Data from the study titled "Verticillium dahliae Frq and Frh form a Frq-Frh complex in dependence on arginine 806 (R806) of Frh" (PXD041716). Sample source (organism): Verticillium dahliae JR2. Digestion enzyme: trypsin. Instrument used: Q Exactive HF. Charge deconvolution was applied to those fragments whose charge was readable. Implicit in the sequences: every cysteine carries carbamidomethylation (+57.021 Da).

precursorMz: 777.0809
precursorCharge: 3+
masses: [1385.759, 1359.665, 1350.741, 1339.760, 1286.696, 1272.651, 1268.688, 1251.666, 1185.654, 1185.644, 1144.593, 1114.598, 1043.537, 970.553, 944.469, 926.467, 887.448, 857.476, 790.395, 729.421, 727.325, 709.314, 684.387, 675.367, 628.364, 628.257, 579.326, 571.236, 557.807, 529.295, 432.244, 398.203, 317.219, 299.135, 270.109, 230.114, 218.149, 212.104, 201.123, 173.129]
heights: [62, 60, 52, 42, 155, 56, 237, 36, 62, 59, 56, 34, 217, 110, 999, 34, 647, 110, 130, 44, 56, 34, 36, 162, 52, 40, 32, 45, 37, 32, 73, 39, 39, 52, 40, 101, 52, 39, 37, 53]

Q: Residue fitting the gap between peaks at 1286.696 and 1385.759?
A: The residue mass of valine (V) is 99.068, which matches the gap of 99.063.

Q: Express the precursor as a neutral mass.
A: Multiplying (m/z − 1.00728) by 3 gives a neutral mass of 2328.221 Da.

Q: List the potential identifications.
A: {"KKEELTQISGATVGPDGSVDVAK": "99%"}

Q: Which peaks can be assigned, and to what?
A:
218.149 y2
317.219 y3
432.244 y4
675.367 y7
790.395 y8
887.448 y9
944.469 y10
1043.537 y11
1144.593 y12
1272.651 y14
1359.665 y15
628.364 b5
729.421 b6
857.476 b7
970.553 b8
529.295 b9++
1114.598 b10
557.807 b10++
1185.644 b11
1286.696 b12
1385.759 b13
201.123 y2-NH3
926.467 y10-H2O
1268.688 b12-H2O
684.387 b13-H2O++
212.104 int TQ-H2O
230.114 int TQ
270.109 int GPD
571.236 int PDGSVD

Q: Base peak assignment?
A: The m/z 944.469 peak is y10, meaning the last 10 residues (GPDGSVDVAK), charge 1+.

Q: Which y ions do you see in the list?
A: y2, y3, y4, y7, y8, y9, y10, y11, y12, y14 and y15.

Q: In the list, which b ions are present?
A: b5, b6, b7, b8, b9, b10, b11, b12 and b13.

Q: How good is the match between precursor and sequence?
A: The calculated value is m/z 777.0797, and the resulting error is +1.5 ppm.